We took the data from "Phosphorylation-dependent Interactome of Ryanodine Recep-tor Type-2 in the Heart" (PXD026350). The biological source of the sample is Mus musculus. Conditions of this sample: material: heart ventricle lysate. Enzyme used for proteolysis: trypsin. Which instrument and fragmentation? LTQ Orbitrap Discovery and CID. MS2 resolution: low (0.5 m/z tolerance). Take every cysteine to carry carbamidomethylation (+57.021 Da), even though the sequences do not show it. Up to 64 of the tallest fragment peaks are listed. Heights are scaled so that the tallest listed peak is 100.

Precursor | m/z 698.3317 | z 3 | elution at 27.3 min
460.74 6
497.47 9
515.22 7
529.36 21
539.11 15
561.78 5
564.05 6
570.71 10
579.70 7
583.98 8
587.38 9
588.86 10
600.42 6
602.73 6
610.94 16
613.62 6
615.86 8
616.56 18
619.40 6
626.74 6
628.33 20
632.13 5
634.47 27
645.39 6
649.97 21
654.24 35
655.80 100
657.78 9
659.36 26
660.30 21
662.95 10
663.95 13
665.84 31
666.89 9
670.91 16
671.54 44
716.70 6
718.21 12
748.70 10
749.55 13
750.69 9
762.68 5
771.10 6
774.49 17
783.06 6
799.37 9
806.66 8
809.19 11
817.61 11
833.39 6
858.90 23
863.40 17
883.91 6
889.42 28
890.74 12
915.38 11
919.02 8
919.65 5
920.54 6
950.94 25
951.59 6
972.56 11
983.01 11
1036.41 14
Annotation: b8^2 (460.74), b9^2 (529.36), y10^2 (587.38), b10^2 (602.73), y11^2 (615.86), y17^3 (655.80), y6 (659.36), y7 (774.49), y14^2 (817.61), b7 (863.40), y8 (889.42), b8 (920.54), b17-18^2 (950.94), y17^2 (983.01), y9 (1036.41)
Best candidate: KAIM[Oxidation]HHEGHM[Oxidation]DDGLNLSR - 99%
PTMs: oxidation on M4 and oxidation on M10; Formula: C85H137N29O29S2; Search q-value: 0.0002; Source protein: Ryanodine receptor 2 (Ryr2, E9Q401); Observed mass: 2091.973 Da; Residues the ladder does not order: A2-M4, H5-E7, G13-R18